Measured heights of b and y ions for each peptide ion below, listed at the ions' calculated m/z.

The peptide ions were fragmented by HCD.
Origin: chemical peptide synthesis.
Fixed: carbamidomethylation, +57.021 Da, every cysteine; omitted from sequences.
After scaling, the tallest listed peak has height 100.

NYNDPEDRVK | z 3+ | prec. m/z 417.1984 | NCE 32
<peaks>
147.113(5%) y1
201.645(2%) y3^2
246.181(1%) y2
259.158(7%) y4^2
278.114(7%) b2
323.680(5%) y5^2
372.206(100%) y6^2
392.156(1%) b3
402.282(9%) y3
429.719(10%) y7^2
486.741(5%) y8^2
507.183(1%) b4
517.309(18%) y4
568.273(2%) y9^2
646.352(21%) y5
743.405(40%) y6
858.432(5%) y7
972.474(1%) y8
</peaks>

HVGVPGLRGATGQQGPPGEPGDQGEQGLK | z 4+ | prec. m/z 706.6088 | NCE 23
<peaks>
147.113(2%) y1
294.156(5%) b3
317.218(1%) y3
380.203(1%) y7^2
408.746(1%) b8^2
410.895(1%) b13^3
445.277(1%) y4
453.581(3%) b14^3
472.588(23%) b15^3
472.775(1%) b10^2
504.939(10%) b16^3
514.754(100%) y10^2
523.299(2%) b11^2
537.290(3%) b17^3
547.299(1%) b6
551.809(2%) b12^2
556.297(6%) b18^3
579.275(1%) y11^2
599.311(15%) b19^3
615.839(12%) b13^2
631.341(4%) y6
656.312(2%) y13^2
679.868(22%) b14^2
704.839(26%) y14^2
708.379(89%) b15^2
733.350(7%) y15^2
756.905(12%) b16^2
759.400(3%) y7
797.379(1%) y16^2
833.942(7%) b18^2
855.413(1%) b27^3
874.427(2%) y8
898.464(50%) b19^2
931.448(3%) y9
1028.501(53%) y10
1157.543(1%) y11
1214.565(2%) y12
1311.618(8%) y13
1358.729(1%) b14
1408.670(1%) y14
1415.750(1%) b15
</peaks>

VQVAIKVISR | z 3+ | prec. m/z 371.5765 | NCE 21
<peaks>
175.119(5%) y1
228.134(20%) b2
237.655(2%) y4^2
262.151(4%) y2
301.703(6%) y5^2
327.203(4%) b3
358.245(7%) y6^2
375.235(9%) y3
393.763(14%) y7^2
398.240(5%) b4
443.298(100%) y8^2
474.303(15%) y4
507.327(44%) y9^2
602.398(9%) y5
715.482(3%) y6
786.520(4%) y7
</peaks>

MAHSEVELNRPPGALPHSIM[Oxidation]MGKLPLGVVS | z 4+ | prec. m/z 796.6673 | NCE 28
<peaks>
203.085(8%) b2
205.118(68%) y2
340.144(100%) b3
427.176(26%) b4
556.218(22%) b5
571.345(40%) y6
584.282(30%) b10^2
612.977(22%) b17^3
641.988(37%) b18^3
655.287(16%) b6
728.694(15%) b20^3
745.364(27%) b14^2
772.375(19%) b21^3
791.382(39%) b22^3
801.906(57%) b15^2
834.080(16%) b23^3
850.433(17%) b16^2
871.775(39%) b24^3
876.817(19%) y25^3
918.962(23%) b17^2
948.842(15%) y27^3
960.828(11%) b27^3
962.478(19%) b18^2
994.528(31%) y28^3
1011.456(11%) b9
1147.621(25%) y11
1602.806(11%) b15
</peaks>

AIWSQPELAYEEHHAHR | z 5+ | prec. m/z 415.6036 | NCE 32
<peaks>
156.593(2%) y2^2
175.119(70%) y1
185.128(37%) b2
192.111(2%) y3^2
219.782(1%) y5^3
260.641(24%) y4^2
312.178(37%) y2
329.170(48%) y5^2
360.165(6%) y8^3
371.208(17%) b3
383.215(81%) y3
383.844(2%) y9^3
393.691(21%) y6^2
458.213(40%) y7^2
496.904(5%) y12^3
520.274(100%) y4
539.744(74%) y8^2
575.263(64%) y9^2
586.298(1%) b5
631.805(18%) y10^2
657.333(33%) y5
696.326(9%) y11^2
744.853(1%) y12^2
786.375(19%) y6
852.398(1%) y14^2
915.418(16%) y7
1078.481(7%) y8
1149.518(5%) y9
</peaks>

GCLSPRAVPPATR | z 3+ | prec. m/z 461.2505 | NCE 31
<peaks>
175.119(8%) y1
218.059(18%) b2
222.632(3%) y4^2
271.158(13%) y5^2
276.167(1%) y2
331.143(1%) b3
347.204(2%) y3
371.687(1%) b7^2
434.262(1%) y8^2
444.257(19%) y4
469.747(1%) b9^2
482.788(12%) y9^2
526.304(51%) y10^2
541.309(26%) y5
582.846(100%) y11^2
640.378(1%) y6
671.329(1%) b6
711.415(3%) y7
742.366(4%) b7
841.435(7%) b8
</peaks>

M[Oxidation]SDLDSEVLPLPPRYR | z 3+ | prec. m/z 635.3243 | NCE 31
<peaks>
175.119(9%) y1
235.075(24%) b2
338.182(1%) y2
344.698(15%) y5^2
350.102(20%) b3
401.240(2%) y6^2
449.767(35%) y7^2
463.186(3%) b4
506.309(24%) y8^2
555.843(28%) y9^2
578.213(3%) b5
591.336(3%) y4
620.364(20%) y10^2
663.880(98%) y11^2
688.389(16%) y5
721.394(100%) y12^2
777.936(54%) y13^2
801.473(2%) y6
835.449(49%) y14^2
865.427(1%) b15^2
878.965(35%) y15^2
898.526(21%) y7
1011.610(3%) y8
</peaks>

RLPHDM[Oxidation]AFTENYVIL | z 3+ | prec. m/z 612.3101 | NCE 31
<peaks>
132.102(8%) y1
245.186(25%) y2
270.192(6%) b2
310.169(1%) b5^2
367.245(1%) b3
383.687(1%) b6^2
419.205(3%) b7^2
492.740(5%) b8^2
504.304(2%) b4
543.263(8%) b9^2
607.785(23%) b10^2
619.331(3%) b5
664.806(100%) b11^2
746.338(43%) b12^2
795.872(3%) b13^2
837.404(2%) b7
852.414(1%) b14^2
984.472(4%) b8
1085.520(1%) b9
1214.562(2%) b10
1328.605(4%) b11
1491.669(1%) b12
</peaks>

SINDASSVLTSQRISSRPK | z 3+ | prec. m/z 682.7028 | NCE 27
<peaks>
147.113(4%) y1
201.123(13%) b2
244.166(3%) y2
315.166(3%) b3
430.193(4%) b4
501.230(3%) b5
529.807(3%) y9^2
580.331(5%) y10^2
636.873(11%) y11^2
686.407(5%) y12^2
729.923(22%) y13^2
773.439(45%) y14^2
808.958(23%) y15^2
866.471(27%) y16^2
923.492(100%) y17^2
</peaks>